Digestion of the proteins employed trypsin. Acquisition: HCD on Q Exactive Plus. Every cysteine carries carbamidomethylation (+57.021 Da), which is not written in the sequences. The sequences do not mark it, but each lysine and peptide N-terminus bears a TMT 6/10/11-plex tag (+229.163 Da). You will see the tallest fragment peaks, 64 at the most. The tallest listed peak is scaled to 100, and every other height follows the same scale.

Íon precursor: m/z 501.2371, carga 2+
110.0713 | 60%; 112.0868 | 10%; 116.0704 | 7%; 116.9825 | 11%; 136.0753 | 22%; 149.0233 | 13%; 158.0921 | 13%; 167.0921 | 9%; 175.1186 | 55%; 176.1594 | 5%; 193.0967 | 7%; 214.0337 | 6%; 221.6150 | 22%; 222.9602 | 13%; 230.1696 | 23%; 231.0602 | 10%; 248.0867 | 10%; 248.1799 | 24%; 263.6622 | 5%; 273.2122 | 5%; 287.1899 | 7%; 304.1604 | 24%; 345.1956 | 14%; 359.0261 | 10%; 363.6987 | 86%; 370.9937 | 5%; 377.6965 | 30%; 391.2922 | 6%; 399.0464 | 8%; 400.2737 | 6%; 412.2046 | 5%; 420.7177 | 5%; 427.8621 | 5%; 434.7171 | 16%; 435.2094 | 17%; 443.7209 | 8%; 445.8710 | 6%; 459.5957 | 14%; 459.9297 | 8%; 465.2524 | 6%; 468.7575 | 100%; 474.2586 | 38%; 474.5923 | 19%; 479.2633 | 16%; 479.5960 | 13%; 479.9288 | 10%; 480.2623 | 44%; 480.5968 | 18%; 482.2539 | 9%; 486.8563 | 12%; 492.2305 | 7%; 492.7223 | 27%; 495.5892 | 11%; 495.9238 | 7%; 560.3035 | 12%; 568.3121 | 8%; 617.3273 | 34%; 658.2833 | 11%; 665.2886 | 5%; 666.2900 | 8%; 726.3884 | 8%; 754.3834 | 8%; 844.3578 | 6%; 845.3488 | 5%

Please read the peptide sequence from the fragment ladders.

At charge 2+, a precursor m/z of 501.2371 gives a neutral mass of 1000.460 Da.

b-ion ladder, read starting at the N-terminus, from a single proton (1.007):
b1 287.1899: +286.1826 = G with the terminal +229.16
b2 400.2737: +113.0838 = L/I
b3 560.3035: +160.0298 = C(+57.02)
b4 617.3273: +57.0238 = G
b5 754.3834: +137.0561 = H
Mass difference, last b ion to MH+ minus H2O: 229.07 = possibly D + N

So far the sequence reads GLCGH{229.07}, with masses in place of the unread parts. Leu and Ile weigh the same, so both are written L.

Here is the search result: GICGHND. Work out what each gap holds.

The gap of 229.07 is ND, calculated 229.070.
Its calculated mass is 1000.460 Da, and the precursor gives 1000.460.

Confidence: near certain
What each peak is:
110.0713: Imm-H
230.1696: cleaved tag
231.0602: y2-NH3
248.0867: y2
287.1899: b1
377.6965: b5(2+)
400.2737: b2
434.7171: b6(2+)
492.2305: parent-H2O(2+)
492.7223: parent-NH3(2+)
560.3035: b3
617.3273: b4
726.3884: a5
754.3834: b5